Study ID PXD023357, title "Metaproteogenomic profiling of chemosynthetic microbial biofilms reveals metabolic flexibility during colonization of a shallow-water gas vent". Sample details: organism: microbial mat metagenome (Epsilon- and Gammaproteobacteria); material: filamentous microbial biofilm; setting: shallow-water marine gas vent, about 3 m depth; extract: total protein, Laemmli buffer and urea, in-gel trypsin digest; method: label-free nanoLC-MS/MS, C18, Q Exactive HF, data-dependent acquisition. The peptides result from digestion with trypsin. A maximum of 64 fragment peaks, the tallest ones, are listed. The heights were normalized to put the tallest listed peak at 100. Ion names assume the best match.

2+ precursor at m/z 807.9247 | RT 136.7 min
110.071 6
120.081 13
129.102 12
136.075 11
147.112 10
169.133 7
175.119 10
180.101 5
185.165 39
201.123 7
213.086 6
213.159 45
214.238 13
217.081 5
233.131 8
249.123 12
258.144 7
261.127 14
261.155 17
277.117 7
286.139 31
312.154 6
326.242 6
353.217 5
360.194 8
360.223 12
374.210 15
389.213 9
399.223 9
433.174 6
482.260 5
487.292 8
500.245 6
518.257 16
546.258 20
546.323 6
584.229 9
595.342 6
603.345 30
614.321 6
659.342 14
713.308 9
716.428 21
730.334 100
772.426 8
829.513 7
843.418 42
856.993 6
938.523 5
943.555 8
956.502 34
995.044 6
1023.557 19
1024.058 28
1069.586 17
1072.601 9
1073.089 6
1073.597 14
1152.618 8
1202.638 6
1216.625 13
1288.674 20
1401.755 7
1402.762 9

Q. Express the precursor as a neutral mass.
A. From (m/z − 1.00728) × 2 we get 1613.835 Da.

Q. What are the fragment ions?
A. y1-H2O 129.102 | y1 147.112 | a3 258.144 | b3 286.139 | internal VIM(ox) 360.194 | internal IM(ox)I 374.210 | y3 389.213 | b4 399.223 | b5-CH4SO 482.260 | internal IM(ox)IL 487.292 | y4-H2O 500.245 | y4 518.257 | b5 546.258 | internal PDENQ 584.229 | b6-CH4SO 595.342 | b6 659.342 | y6-NH3 713.308 | y6 730.334 | b7 772.426 | y7 843.418 | y8 956.502 | y9 1069.586 | y10-CH4SO 1152.618 | y10 1216.625

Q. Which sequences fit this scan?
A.
* ADVIM(ox)ILLPDENQK: 99%